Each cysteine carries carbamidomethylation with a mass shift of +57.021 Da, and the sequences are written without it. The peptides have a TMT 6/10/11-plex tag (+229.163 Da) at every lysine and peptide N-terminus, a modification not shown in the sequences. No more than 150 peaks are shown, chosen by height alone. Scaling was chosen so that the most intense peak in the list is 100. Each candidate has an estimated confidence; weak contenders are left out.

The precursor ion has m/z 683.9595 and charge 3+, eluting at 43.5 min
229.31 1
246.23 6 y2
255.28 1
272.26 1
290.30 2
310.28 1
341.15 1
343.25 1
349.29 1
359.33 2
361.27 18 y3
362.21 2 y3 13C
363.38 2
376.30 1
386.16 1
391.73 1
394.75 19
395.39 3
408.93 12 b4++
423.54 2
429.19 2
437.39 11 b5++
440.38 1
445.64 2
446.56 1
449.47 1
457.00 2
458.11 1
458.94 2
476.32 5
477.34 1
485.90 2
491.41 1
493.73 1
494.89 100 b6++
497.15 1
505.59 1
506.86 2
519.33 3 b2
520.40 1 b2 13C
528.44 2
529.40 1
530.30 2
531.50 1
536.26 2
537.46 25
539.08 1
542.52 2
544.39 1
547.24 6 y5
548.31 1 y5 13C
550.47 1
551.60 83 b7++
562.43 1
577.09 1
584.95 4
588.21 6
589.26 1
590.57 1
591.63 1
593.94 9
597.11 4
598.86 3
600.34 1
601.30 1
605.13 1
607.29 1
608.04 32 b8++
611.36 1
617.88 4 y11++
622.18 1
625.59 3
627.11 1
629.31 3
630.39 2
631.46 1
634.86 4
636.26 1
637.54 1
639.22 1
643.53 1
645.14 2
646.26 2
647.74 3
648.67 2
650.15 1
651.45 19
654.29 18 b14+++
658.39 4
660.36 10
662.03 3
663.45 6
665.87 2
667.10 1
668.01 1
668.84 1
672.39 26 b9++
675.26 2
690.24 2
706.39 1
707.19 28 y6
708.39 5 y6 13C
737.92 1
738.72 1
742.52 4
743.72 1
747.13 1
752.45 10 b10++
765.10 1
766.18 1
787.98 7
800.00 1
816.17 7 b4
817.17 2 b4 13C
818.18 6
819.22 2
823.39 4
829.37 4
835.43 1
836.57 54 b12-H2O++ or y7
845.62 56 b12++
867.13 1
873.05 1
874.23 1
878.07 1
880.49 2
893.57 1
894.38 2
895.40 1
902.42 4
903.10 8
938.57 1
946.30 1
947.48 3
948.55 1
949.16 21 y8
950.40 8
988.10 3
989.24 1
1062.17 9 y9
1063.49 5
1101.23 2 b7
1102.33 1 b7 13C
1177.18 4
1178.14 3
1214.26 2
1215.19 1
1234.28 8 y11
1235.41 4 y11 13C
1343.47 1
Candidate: ECCHGDLLECADDRA
Estimated confidence: 0.99
Modifications: only the fixed ones | Elemental formula: C77[13C]4H129N24[15N]O31S3 | Monoisotopic mass: 2048.8553 Da | Error: +0.7 ppm | Bond coverage: 11 of 14 | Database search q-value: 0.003 | Order taken from the database: E1-C2, C3-H4, A11-D12

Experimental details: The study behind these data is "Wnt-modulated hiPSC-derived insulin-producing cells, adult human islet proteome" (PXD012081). Sample source (organism): Homo sapiens. Conditions of this sample: run type: fraction series; material: hiPSC-derived pancreatic endocrine cells and adult pancreatic islets (mixed in TMT pool); extract: basic pH reversed-phase peptide fraction. Cleavage enzyme: trypsin. Spectra from Orbitrap Fusion, fragmentation method CID. Low-resolution MS/MS; allow 0.5 m/z on fragment masses.